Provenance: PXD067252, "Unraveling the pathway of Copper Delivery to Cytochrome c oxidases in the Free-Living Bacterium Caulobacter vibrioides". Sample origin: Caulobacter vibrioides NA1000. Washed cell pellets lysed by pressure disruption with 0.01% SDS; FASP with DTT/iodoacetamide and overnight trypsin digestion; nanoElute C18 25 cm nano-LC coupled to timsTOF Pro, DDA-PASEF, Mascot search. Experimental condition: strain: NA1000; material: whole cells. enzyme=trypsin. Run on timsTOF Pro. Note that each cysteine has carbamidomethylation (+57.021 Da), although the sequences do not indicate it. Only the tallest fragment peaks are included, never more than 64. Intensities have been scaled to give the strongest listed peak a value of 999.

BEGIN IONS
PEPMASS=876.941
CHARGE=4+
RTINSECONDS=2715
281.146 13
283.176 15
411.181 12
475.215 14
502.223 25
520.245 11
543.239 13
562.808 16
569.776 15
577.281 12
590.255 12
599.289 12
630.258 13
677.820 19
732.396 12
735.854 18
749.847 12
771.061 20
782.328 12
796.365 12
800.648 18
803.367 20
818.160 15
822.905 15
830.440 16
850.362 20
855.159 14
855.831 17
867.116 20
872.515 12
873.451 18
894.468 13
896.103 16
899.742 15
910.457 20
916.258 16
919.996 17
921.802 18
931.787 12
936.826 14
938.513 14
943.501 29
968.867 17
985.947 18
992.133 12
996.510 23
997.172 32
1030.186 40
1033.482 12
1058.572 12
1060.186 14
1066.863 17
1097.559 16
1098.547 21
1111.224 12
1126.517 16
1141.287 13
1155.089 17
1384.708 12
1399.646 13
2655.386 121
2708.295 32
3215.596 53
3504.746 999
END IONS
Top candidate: AFAETCGLPHLPGPKPFGGEVMSHDALESALLR (uncertain)
Observed mass: 3503.735 Da
Matched peaks:
- 3504.746: parent
- 2655.386: y25
- 3215.596: y30
- 502.223: b5-H2O
- 850.362: b8
- 562.808: y10²⁺
- 1097.559: y21-NH3²⁺
- 872.515: y8
- 599.289: b11²⁺
- 1384.708: y26²⁺
- 520.245: b5